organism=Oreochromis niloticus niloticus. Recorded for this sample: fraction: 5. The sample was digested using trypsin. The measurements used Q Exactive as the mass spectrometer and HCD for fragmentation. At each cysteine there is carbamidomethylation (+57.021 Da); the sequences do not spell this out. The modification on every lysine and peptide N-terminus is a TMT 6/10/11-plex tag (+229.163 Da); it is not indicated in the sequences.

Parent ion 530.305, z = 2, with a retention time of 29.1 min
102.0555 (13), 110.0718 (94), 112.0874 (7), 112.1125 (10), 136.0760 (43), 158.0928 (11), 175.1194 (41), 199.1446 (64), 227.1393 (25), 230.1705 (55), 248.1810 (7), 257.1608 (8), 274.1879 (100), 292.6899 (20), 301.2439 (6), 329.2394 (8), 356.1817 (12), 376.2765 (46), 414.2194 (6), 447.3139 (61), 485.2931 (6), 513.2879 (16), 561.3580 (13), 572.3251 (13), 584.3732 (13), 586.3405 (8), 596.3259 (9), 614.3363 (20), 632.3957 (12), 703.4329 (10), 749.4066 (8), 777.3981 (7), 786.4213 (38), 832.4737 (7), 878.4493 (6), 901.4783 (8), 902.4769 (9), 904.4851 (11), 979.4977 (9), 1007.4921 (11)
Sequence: VNEVDVR (confidence 0.90)
Calculated monoisotopic mass: 1058.5923 Da
Share of listed intensity explained: 35%
Bonds covered: 4 of 6
Source protein: Disks large homolog 1 (LOC100697840, A0A669CYT6)
Residues: 295-301
Taxon: Oreochromis niloticus
Neutral mass: 1058.595 Da
Peak labels:
102.0555,imm(E)
112.0874,imm(R-NH3)
158.0928,y1-NH3
175.1194,y1
230.1705,intact tag
257.1608,y2-NH3
274.1879,y2
301.2439,a1
329.2394,b1
572.3251,b3
786.4213,b5